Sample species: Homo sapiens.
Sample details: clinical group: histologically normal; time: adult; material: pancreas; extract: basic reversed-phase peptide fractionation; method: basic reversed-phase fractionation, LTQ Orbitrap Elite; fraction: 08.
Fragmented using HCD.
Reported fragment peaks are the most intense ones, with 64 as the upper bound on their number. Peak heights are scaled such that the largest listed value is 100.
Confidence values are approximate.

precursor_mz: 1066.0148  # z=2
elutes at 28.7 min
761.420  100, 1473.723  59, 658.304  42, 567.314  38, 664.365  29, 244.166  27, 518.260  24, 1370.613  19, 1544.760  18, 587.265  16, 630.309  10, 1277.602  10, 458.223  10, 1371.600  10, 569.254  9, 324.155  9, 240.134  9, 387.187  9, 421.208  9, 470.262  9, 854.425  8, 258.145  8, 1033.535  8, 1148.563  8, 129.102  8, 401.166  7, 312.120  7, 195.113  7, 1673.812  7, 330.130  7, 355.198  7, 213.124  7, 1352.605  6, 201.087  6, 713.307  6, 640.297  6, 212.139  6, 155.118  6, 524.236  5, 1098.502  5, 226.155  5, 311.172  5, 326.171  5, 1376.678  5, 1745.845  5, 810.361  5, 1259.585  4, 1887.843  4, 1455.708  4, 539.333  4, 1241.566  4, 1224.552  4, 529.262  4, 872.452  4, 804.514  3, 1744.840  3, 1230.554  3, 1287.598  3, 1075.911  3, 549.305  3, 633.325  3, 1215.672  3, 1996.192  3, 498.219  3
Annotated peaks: 244.17 [y2]; 470.26 [y4]; 567.31 [y5]; 664.37 [y6]; 761.42 [y7]; 1033.54 [y10]; 1148.56 [y11]; 1277.60 [y12]; 1376.68 [y13]; 1473.72 [y14]; 1544.76 [y15]; 1673.81 [y16]; 1744.84 [y17]; 258.15 [b2]; 387.19 [b3]; 458.22 [b4]; 587.27 [b5]; 658.30 [b6]; 854.43 [b8]; 1098.50 [b10]; 1370.61 [b13]; 1887.84 [b18]; 129.10 [y1-18]; 226.16 [y2-18]; 355.20 [y3-18]; 549.31 [y5-18]; 872.45 [y8-17]; 1259.59 [y12-18]; 1455.71 [y14-18]; 240.13 [b2-18]; 569.25 [b5-18]; 640.30 [b6-18]; 1224.55 [b12-18]; 1352.61 [b13-18]; 630.31 [a6]; 195.11 [internal PP]; 201.09 [internal EA]; 312.12 [internal EEA-18]; 324.16 [internal PPE]; 326.17 [internal PVE]; 330.13 [internal EEA]; 401.17 [internal EAEA]; 421.21 [internal PPPE]; 498.22 [internal PVEDG]; 518.26 [internal PPPPE]; 1745.85 [y17 iso1]
Top candidate: KEEAEAPVEDGSQPPPPEPK
Confidence: very high, 99%
Could also be: -
PTMs: none
Calculated monoisotopic mass: 2130.0117 Da
Bond coverage: 14 of 19
Protein: Hypoxia up-regulated protein 1 (HYOU1, Q9Y4L1)
Location: 623-642
Order not fixed by the main ion series: K1-E2, G11-Q13, P17-E18, P19-K20